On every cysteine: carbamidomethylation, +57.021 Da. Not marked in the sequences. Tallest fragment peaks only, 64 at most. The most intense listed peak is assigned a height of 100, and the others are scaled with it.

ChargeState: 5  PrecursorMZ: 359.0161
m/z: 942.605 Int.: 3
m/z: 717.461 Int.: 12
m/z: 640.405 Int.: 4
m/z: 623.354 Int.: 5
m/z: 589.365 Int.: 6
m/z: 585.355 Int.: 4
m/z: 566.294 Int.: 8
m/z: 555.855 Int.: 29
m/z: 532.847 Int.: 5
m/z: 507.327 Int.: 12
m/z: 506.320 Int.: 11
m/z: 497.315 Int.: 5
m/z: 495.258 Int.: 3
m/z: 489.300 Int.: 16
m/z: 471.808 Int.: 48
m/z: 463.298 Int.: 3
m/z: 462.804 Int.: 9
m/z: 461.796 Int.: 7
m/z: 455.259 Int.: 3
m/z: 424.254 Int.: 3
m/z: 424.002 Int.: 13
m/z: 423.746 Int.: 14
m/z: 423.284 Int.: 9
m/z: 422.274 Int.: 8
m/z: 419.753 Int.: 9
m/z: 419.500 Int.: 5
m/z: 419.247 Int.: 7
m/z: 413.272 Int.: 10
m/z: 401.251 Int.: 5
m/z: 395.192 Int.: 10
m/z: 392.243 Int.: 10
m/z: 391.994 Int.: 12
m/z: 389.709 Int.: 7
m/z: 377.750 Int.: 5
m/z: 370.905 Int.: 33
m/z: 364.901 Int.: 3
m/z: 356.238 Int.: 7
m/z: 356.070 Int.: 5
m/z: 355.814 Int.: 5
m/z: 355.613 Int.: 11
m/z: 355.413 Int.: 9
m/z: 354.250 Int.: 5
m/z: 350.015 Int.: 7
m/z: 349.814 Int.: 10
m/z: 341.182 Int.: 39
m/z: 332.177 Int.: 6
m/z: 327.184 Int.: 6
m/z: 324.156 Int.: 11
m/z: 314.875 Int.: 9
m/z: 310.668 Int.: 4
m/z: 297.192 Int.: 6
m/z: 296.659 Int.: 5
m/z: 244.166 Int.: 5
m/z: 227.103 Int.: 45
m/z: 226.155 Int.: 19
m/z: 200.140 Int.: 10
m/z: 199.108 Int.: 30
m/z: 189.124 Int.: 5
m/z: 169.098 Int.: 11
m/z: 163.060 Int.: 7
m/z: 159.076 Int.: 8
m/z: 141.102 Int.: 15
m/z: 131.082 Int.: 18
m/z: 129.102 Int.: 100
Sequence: PEPAKSAPAPKKGSKKAV 99%
Monoisotopic mass: 1790.0414 Da; Error: +1.5 ppm; Explained intensity: 59%; Cleavages seen: 10 of 17
Peak assignments: y9²⁺ at 471.808; b2 at 227.103; b7²⁺ at 341.182; y11³⁺ at 370.905; a2 at 199.108; y11²⁺ at 555.855; internal-PK at 226.155; internal-SA-CO at 131.082; internal-PA-CO at 141.102; y7 at 717.461; y10²⁺ at 507.327; internal-PA at 169.098; parent-NH3⁵⁺ at 355.613; b3 at 324.156; internal-AK at 200.140; b4 at 395.192; y8²⁺ at 423.284; y9-H2O²⁺ at 462.804; y9³⁺ at 314.875; parent-H2O⁵⁺ at 355.413; internal-SA at 159.076; b8²⁺ at 389.709; internal-PAK at 297.192; b7-H2O²⁺ at 332.177; y6 at 589.365; internal-KKGS at 401.251; b6-H2O²⁺ at 296.659; y2 at 189.124; parent-NH3⁵⁺ 13C at 355.814; internal-PKK at 354.250; y9-NH3²⁺ at 463.298; internal-PAKSA at 455.259; y9 at 942.605

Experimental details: Sample from Homo sapiens. The study asks whether peptides from dietary cow's milk proteins pass into human breast milk. Breast milk from mothers drinking a cup of bovine milk daily was compared, in blinded assays, with milk from mothers on a strict dairy-free diet, using LC-MS/MS peptide identification alongside Western blot and ELISA. Sample conditions: material: breast milk. Fragmentation | HCD.